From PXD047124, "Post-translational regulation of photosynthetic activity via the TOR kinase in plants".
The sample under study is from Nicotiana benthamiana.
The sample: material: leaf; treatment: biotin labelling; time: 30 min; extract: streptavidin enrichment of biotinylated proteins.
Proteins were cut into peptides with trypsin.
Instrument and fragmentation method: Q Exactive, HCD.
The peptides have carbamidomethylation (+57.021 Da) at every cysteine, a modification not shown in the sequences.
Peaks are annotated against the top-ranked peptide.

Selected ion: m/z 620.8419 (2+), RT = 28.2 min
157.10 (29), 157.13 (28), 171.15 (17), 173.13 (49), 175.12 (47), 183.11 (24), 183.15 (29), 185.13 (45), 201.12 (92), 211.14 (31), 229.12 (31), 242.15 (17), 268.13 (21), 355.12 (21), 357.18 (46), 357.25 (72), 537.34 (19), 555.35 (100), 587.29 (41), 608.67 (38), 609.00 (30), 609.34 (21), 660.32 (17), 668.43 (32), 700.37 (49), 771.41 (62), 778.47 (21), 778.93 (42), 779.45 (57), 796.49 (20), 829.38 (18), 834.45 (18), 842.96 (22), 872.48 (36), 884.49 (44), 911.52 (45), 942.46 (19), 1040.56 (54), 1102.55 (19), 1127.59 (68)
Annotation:
mz,ion
173.13,a2
183.11,b2-H2O
201.12,b2
357.18,internal DQL
357.25,y3
537.34,y5-H2O
555.35,y5
668.43,y6
796.49,y7
911.52,y8
1040.56,y9
1127.59,y10
Candidate: LSEDQLPTPIK [0.99]
Error: -1.5 ppm
Share of listed intensity explained: 42%
Bond coverage: 7 of 10
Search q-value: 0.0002
Order not fixed by the main ion series: P7-T8, P9-K11